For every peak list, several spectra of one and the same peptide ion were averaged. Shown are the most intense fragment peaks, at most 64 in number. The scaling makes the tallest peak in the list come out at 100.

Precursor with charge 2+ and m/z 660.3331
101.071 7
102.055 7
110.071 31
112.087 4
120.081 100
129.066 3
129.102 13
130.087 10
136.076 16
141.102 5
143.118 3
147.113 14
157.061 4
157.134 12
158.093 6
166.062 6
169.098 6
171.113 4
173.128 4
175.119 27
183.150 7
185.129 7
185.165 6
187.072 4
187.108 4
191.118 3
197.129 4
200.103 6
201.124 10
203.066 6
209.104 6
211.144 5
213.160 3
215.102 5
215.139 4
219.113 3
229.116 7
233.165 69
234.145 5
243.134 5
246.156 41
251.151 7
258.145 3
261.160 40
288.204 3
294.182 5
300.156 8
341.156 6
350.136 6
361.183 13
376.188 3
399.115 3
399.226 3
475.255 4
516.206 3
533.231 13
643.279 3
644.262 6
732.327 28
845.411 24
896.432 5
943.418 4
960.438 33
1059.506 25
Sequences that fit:
1. FLVDLAQGDDAR	very strong, 99%
Calculated mass: 1318.6517 Da
Explained intensity: 71%
Ions assigned:
175.119 y1
246.156 y2
361.183 y3
533.231 y5
732.327 y7
845.411 y8
960.438 y9
1059.506 y10
261.160 b2
475.255 b4
158.093 y1-NH3
516.206 y5-NH3
643.279 y6-H2O
644.262 y6-NH3
943.418 y9-NH3
233.165 a2
157.134 LA-CO internal
185.129 LA internal
185.165 LV-CO internal
187.072 DA internal
187.108 VD-CO internal
200.103 AQ internal
201.124 DL-CO internal
213.160 LV internal
215.102 VD internal
229.116 DL internal
300.156 DLA internal
399.226 VDLA internal
101.071 Imm-Q
112.087 Imm-R-NH3
120.081 Imm-F

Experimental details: Sample: Escherichia coli. Peptides were fragmented with HCD.